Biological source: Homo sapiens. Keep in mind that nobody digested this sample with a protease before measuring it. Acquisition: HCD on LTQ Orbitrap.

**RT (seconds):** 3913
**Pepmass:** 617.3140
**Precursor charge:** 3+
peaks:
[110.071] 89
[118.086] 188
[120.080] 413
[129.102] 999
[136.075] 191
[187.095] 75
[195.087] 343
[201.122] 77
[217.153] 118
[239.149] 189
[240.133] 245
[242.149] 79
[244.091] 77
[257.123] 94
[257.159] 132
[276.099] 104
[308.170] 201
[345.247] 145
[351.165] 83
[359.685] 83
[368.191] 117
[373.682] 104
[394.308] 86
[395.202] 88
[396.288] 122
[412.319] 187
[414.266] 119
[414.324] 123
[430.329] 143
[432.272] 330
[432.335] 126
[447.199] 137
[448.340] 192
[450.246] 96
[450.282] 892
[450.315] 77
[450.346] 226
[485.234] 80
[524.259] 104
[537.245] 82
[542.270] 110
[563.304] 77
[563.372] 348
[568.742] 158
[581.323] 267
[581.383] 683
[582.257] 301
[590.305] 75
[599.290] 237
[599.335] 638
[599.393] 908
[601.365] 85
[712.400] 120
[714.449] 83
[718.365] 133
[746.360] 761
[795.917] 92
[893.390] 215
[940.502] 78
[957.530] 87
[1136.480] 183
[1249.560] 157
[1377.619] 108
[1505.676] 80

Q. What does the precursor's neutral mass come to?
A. 1848.920 Da = 3 × (m/z − 1.00728).

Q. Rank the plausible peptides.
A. GHLSFGFM[Oxidation]QDLQQKVV
Reliability: 0.99

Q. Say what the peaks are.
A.
110.071: immonium H
118.086: y1
120.080: immonium F
195.087: b2
217.153: y2
308.170: b3
345.247: y3
373.682: b7 2+
395.202: b4
447.199: b8 2+
485.234: int QDLQ
524.259: b5-H2O
542.270: b5
568.742: b10 2+
599.290: b6
601.365: y5
714.449: y6
718.365: a7
746.360: b7
893.390: b8
940.502: y8-NH3
957.530: y8
1136.480: b10
1249.560: b11
1377.619: b12
1505.676: b13

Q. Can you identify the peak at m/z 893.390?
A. The peak at m/z 893.390 is the ion b8, which here means the first 8 residues (GHLSFGFM), charge 1+.

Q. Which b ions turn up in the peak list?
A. b2, b3, b4, b5, b6, b7, b8, b10, b11, b12 and b13.